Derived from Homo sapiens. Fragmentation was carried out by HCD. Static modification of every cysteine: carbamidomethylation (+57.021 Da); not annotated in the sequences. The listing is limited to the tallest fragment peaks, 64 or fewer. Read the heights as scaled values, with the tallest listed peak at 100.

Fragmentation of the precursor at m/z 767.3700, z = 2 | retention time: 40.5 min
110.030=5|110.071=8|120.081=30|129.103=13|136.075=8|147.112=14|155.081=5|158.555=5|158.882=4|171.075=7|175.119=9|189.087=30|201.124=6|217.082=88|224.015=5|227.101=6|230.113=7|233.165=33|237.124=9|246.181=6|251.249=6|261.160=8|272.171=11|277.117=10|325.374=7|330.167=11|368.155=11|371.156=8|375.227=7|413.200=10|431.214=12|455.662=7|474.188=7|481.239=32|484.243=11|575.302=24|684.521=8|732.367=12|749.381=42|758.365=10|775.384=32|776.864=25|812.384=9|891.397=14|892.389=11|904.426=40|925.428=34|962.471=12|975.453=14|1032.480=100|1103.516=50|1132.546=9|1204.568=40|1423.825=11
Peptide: SELTAGAEAEAEEVK
Match probability: 99%
Also possible: none
Chemical formula: C63H104N16O28
Monoisotopic mass: 1532.7206 Da
Error: +3.2 ppm
Taxon: Homo sapiens
Precursor neutral mass: 1532.725 Da
Order taken from the database: S1-E2, A9-E10, A11-E12
Fragment ions: 147.112 is y1, 246.181 is y2, 375.227 is y3, 575.302 is y5, 775.384 is y7, 904.426 is y8, 975.453 is y9, 1032.480 is y10, 1103.516 is y11, 1204.568 is y12, 217.082 is b2, 330.167 is b3, 431.214 is b4, 129.103 is y1-H2O, 413.200 is b4-H2O, 484.243 is b5-H2O, 812.384 is b9-H2O, 189.087 is a2, 758.365 is prec-H2O^2, 230.113 is int TAG